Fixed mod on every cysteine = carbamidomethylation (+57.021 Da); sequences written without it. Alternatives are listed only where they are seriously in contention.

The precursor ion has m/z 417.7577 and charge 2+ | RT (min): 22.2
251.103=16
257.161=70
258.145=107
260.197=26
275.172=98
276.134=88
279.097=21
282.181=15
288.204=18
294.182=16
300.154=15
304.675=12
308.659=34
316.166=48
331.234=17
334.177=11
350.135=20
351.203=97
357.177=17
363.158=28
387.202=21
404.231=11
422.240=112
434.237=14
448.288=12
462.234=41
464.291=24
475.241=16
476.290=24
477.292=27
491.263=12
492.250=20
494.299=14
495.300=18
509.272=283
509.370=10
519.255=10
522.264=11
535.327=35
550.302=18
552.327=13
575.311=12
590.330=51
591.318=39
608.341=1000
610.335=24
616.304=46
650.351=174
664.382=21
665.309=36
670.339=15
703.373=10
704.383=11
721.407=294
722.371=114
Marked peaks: y2 +QK at 275.172; y3 +F at 422.240; y4 +S at 509.272; y5 +V at 608.341; y5++ at 304.675; y2-H2O at 257.161; y2-NH3 at 258.145; y3-H2O at 404.231; y4-H2O at 491.263; y4-NH3 at 492.250; y5-H2O at 590.330; y5-NH3 at 591.318; internal FQ at 276.134; internal VSF-H2O at 316.166; internal VSF at 334.177; internal VSFQ at 462.234
Rank 1: LIVSFQK (highly likely)
Modified residues: none; Molecular formula: C40H67N9O10; Calculated mass: 833.5011 Da; Mass error: -0.3 ppm; Explained intensity: 59%; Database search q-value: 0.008; Protein: arsenite-transporting ATPase (MXAN_4294, Q1D4F4); Location: 377-383
Looks chimeric with: LADALGFK/2 at m/z 417.74, with y2 at 294.182; b3 at 300.154; y3 at 351.203; y4 at 464.291; y5 at 535.327; y6 at 650.351

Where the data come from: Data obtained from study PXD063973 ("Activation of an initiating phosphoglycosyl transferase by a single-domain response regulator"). The biological material was derived from Myxococcus xanthus DK 1622. Sample details: strain: DK1622 background; material: cells. The digest was prepared with trypsin. Fragment spectra were generated by HCD and measured on Orbitrap Exploris 480.